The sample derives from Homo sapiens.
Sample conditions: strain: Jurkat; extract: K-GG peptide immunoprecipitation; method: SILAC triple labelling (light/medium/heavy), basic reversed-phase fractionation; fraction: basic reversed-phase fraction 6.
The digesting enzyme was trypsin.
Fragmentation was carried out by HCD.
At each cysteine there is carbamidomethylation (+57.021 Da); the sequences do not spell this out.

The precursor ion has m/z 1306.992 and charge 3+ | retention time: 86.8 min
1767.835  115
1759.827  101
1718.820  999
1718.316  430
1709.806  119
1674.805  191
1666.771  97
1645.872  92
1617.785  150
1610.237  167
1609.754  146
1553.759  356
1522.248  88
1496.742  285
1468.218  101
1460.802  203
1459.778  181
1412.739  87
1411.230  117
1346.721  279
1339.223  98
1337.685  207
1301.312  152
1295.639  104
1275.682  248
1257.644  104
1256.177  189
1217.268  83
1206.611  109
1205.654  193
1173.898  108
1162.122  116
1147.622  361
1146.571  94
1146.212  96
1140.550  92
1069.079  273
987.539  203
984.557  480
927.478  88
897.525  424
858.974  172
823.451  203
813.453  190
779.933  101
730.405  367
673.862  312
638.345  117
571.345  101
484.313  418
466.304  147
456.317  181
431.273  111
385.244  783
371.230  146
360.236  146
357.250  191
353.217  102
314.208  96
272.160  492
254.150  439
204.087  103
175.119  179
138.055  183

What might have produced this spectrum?
ASLLVSNQNGNM(ox)YTSSVYGSLASVLAQYSPQQLAGKR
Est. probability: 99%
Competing matches: none close

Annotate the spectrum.
175.119 y1 | 360.236 y3 | 431.273 y4 | 897.525 y8 | 984.557 y9 | 1147.622 y10 | 1275.682 y11 | 638.345 y11^2+ | 1346.721 y12 | 673.862 y12^2+ | 1459.778 y13 | 730.405 y13^2+ | 779.933 y14^2+ | 1645.872 y15 | 823.451 y15^2+ | 858.974 y16^2+ | 987.539 y19^2+ | 1069.079 y20^2+ | 1162.122 y22^2+ | 1205.654 y23^2+ | 1256.177 y24^2+ | 1337.685 y25^2+ | 1411.230 y26^2+ | 1468.218 y27^2+ | 1496.742 y28^2+ | 1553.759 y29^2+ | 1617.785 y30^2+ | 1674.805 y31^2+ | 1718.316 y32^2+ | 1767.835 y33^2+ | 272.160 b3 | 385.244 b4 | 484.313 b5 | 571.345 b6 | 813.453 b8 | 927.478 b9 | 1709.806 y32-NH3^2+ | 254.150 b3-H2O | 466.304 b5-H2O | 357.250 a4 | 456.317 a5 | 1301.312 prec-NH3^3+ | 314.208 internal SLL | 371.230 internal LASV | 1718.820 y32^2+ isotope

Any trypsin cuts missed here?
Yes, 1: after K36.

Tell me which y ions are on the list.
y1, y3, y4, y8, y9, y10, y11, y12, y13, y14, y15, y16, y19, y20, y22, y23, y24, y25, y26, y27, y28, y29, y30, y31, y32 and y33.

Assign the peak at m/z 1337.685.
At m/z 1337.685: y25^2+, corresponding to the last 25 residues (YTSSVYGSLASVLAQYSPQQLAGKR), charge 2+.

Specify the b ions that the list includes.
b3, b4, b5, b6, b8 and b9.